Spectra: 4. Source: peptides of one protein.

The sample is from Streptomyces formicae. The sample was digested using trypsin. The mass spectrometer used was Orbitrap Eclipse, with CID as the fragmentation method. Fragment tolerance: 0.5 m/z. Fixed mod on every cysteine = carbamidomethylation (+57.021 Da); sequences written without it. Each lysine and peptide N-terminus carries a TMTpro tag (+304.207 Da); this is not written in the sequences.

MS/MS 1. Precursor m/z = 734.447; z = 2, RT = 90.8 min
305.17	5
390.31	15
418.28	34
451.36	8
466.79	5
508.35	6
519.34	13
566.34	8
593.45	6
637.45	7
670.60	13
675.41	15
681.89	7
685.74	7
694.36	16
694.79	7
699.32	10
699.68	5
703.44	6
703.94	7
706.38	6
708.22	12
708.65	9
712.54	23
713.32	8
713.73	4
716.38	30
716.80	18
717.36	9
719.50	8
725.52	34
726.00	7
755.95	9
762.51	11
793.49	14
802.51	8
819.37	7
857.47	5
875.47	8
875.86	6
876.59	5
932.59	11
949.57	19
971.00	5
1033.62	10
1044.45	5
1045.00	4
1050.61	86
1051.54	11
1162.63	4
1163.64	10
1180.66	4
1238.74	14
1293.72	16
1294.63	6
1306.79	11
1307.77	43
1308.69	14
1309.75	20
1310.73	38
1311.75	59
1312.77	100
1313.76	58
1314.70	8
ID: ITGVSLGTFLR (very high)
Assignments:
* 390.31 = a1
* 418.28 = b1
* 519.34 = b2
* 593.45 = y5
* 675.41 = b4
* 706.38 = y6
* 725.52 = p-H2O^2+
* 762.51 = b5
* 793.49 = y7
* 857.47 = b6-H2O
* 932.59 = b7
* 949.57 = y9
* 1033.62 = b8
* 1050.61 = y10
* 1051.54 = y10 13C
* 1162.63 = b9-H2O
* 1180.66 = b9
* 1293.72 = b10
* 1294.63 = b10 13C

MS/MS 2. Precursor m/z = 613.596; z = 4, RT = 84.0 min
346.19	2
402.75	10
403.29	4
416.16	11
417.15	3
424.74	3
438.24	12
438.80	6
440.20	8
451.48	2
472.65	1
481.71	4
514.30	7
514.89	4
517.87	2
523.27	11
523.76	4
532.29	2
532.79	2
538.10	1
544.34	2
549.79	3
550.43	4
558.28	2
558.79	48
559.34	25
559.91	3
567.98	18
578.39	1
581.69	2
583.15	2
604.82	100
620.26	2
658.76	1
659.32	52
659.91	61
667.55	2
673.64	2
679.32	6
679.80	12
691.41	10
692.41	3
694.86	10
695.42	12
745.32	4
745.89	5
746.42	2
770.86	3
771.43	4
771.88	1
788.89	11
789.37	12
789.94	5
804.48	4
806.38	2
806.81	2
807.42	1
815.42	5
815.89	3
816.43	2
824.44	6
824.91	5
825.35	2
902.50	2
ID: VTDALASTAPWWKPGSR (very high)
Assignments:
* 402.75 = b5^2+
* 416.16 = y4
* 417.15 = y4 13C
* 438.24 = b6^2+
* 523.27 = b8-H2O^2+
* 558.79 = b9-H2O^2+
* 567.98 = b9^2+
* 659.32 = y8^2+
* 691.41 = b4
* 692.41 = b4 13C
* 694.86 = y9^2+
* 789.37 = y11^2+
* 804.48 = b5
* 824.44 = y12^2+

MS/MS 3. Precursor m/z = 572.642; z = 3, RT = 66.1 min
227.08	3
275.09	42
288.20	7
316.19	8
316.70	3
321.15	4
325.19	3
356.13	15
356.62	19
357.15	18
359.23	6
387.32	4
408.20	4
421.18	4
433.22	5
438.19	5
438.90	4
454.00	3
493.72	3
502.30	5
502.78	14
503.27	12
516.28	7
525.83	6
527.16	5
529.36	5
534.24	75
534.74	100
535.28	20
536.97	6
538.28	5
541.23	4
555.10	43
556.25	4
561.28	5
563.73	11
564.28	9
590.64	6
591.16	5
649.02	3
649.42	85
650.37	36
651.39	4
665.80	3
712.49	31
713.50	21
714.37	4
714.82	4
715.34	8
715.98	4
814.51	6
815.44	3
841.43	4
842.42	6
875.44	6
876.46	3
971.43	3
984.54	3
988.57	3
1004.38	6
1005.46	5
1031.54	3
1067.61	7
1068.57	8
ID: QSEPEEPDLVLR (very high)
Assignments:
* 288.20 = y2
* 356.62 = y6^2+
* 387.32 = y3
* 433.22 = b1
* 502.30 = b2-H2O
* 502.78 = b6^2+
* 534.74 = y9^2+
* 649.42 = b3
* 650.37 = b3 13C
* 712.49 = y6
* 715.34 = b10^2+
* 841.43 = y7
* 875.44 = b5
* 876.46 = b5 13C
* 1004.38 = b6
* 1067.61 = y9

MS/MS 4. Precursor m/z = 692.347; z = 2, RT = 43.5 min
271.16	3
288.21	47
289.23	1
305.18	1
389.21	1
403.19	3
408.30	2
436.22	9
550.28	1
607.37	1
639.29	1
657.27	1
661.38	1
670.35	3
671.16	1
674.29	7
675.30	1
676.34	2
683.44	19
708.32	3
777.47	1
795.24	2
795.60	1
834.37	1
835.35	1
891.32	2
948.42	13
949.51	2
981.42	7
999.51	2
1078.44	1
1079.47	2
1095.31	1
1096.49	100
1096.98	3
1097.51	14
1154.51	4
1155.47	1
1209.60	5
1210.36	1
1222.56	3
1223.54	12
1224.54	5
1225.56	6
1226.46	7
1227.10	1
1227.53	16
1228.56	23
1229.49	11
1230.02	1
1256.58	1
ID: MGGGTSGEDLR (very high)
Assignments:
* 271.16 = y2-NH3
* 288.21 = y2
* 403.19 = y3
* 436.22 = b1
* 683.44 = p-H2O^2+
* 708.32 = b5
* 891.32 = y9
* 948.42 = y10
* 949.51 = y10 13C
* 981.42 = b8
* 1096.49 = b9
* 1209.60 = b10

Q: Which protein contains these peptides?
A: Beta-lactamase class C penicillin binding protein (KY5_7014c, A0A291QKD1).

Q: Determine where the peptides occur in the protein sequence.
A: VTDALASTAPWWKPGSR (139-155), ITGVSLGTFLR (174-184), QSEPEEPDLVLR (307-318), MGGGTSGEDLR (375-385).

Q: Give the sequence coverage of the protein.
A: Sequence coverage: 51/401 residues, 13%.